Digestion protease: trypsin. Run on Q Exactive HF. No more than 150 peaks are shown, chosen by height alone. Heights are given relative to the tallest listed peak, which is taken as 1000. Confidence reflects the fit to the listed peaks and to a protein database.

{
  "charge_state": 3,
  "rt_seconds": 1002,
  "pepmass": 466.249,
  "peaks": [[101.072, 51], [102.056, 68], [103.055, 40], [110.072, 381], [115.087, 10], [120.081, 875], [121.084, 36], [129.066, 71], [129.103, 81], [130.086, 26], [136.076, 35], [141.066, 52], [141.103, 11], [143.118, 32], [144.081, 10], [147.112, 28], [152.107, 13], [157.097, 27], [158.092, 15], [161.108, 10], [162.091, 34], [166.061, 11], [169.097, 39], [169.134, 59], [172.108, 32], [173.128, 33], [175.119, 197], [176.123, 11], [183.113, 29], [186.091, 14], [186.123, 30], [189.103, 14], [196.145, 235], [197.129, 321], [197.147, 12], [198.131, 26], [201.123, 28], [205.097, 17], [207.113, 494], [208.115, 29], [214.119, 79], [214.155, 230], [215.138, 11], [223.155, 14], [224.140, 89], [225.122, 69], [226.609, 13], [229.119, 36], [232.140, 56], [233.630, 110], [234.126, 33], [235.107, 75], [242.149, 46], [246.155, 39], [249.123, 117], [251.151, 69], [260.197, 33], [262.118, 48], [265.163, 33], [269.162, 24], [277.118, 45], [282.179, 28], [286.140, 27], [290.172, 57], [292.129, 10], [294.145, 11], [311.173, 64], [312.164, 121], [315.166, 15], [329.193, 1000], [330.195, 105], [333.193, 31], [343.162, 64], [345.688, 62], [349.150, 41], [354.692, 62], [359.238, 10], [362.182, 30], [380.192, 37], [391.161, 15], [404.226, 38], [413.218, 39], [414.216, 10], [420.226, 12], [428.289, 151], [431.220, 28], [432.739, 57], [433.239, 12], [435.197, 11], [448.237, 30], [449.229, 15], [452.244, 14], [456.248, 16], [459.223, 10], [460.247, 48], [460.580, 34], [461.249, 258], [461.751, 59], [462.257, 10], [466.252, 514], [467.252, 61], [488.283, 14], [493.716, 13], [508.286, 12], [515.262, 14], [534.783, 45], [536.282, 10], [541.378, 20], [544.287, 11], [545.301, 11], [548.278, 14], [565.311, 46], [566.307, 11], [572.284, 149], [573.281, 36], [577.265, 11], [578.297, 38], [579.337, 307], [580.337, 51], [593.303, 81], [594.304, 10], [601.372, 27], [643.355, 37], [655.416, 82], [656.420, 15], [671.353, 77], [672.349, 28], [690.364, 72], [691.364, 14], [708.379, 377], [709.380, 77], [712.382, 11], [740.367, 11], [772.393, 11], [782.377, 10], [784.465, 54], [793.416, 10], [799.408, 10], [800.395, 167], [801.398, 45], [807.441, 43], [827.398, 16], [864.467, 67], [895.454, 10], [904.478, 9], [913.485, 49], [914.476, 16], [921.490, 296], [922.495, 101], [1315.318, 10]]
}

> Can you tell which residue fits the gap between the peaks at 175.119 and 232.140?
The two peaks differ by 57.021; this matches glycine (G), residue mass 57.021.

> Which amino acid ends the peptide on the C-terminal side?
Arginine (R).

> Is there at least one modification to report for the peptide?
No, none.

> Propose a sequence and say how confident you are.
QLSFGGVELHPGR
Assignment confidence: 0.99

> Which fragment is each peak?
101.072 (a1), 102.056 (immonium E), 110.072 (immonium H), 120.081 (immonium F), 121.084 (immonium F 13C), 129.103 (int GV-CO), 157.097 (int GV), 158.092 (y1-NH3), 173.128 (int LS-CO), 175.119 (y1), 176.123 (y1 13C), 183.113 (int LS-H2O), 201.123 (int LS), 205.097 (int FG), 207.113 (int SF-CO), 208.115 (int SF-CO 13C), 214.119 (int GGV), 214.155 (a2), 223.155 (int LH-CO), 224.140 (b2-H2O), 225.122 (b2-NH3), 229.119 (int VE), 232.140 (y2), 233.630 (y4²⁺), 235.107 (int SF), 242.149 (b2), 251.151 (int LH), 262.118 (int FGG), 286.140 (int GVE), 290.172 (y5²⁺), 292.129 (int SFG), 311.173 (b3-H2O), 312.164 (y3-NH3), 329.193 (y3), 330.195 (y3 13C), 343.162 (int GGVE), 345.688 (y6-H2O²⁺), 349.150 (int SFGG), 354.692 (y6²⁺), 362.182 (int ELH-H2O), 380.192 (int ELH), 404.226 (y7²⁺), 432.739 (y8²⁺), 433.239 (y8²⁺ 13C), 449.229 (y4-NH3), 452.244 (y9-H2O²⁺), 459.223 (b4-NH3), 460.247 (prec-H2O³⁺), 460.580 (prec-H2O³⁺ 13C), 461.249 (y9²⁺), 461.751 (y9²⁺ 13C), 462.257 (y9²⁺ 13C2), 466.252 (prec³⁺), 515.262 (b5-H2O), 534.783 (b10²⁺), 572.284 (b6-H2O), 578.297 (y11²⁺), 579.337 (y5), 580.337 (y5 13C), 671.353 (b7-H2O), 690.364 (y6-H2O), 691.364 (y6-H2O 13C), 708.379 (y6), 709.380 (y6 13C), 800.395 (b8-H2O), 801.398 (b8-H2O 13C), 807.441 (y7), 864.467 (y8), 913.485 (b9-H2O), 921.490 (y9), 922.495 (y9 13C)

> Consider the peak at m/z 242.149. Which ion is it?
The ion at m/z 242.149 is b2, corresponding to the first 2 residues (QL), charge 1+.